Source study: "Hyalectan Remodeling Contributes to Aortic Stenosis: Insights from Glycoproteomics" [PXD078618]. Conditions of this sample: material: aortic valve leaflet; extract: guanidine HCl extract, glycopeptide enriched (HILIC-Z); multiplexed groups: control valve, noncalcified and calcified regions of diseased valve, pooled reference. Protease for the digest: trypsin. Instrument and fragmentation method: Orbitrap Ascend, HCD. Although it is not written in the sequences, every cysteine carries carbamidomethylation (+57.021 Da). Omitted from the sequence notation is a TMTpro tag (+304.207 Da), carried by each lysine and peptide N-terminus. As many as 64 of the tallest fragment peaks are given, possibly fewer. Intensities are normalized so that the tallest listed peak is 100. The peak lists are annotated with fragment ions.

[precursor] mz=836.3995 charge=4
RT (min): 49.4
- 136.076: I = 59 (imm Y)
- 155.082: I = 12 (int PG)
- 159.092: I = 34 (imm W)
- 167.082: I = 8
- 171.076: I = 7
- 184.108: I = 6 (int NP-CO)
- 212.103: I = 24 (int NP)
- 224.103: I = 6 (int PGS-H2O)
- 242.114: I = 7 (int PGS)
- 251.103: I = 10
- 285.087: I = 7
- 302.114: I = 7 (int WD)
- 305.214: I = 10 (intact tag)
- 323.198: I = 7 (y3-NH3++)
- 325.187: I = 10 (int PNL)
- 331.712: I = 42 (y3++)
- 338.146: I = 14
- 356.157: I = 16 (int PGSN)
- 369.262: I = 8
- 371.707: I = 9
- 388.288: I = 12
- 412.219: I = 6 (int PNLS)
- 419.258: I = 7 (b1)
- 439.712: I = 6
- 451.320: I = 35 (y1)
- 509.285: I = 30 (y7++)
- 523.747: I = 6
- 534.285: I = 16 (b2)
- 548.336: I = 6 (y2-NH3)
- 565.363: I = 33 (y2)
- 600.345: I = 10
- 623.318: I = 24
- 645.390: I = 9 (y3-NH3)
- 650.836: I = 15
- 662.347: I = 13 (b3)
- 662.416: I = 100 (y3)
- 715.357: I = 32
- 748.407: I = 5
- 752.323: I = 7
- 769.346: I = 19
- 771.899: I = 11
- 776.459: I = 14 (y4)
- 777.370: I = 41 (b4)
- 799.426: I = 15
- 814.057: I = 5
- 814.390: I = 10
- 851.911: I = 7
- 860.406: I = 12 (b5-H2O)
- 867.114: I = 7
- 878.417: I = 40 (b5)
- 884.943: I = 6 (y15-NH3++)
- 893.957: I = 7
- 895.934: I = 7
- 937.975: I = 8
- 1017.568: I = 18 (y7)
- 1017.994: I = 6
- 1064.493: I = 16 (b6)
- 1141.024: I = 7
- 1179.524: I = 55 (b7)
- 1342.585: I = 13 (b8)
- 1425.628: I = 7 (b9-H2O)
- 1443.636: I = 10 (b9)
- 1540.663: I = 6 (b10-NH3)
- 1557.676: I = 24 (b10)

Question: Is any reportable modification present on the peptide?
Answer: Negative.

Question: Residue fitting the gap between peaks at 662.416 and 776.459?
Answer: The residue mass of asparagine (N) is 114.043, which matches the gap of 114.043.

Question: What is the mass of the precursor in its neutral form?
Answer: 3341.569 Da, found by subtracting 1.00728 from the m/z and multiplying the difference by 4.

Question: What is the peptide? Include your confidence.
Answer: NDQDTWDYTNPNLSGQGDPGSNPNK (confidence 0.99)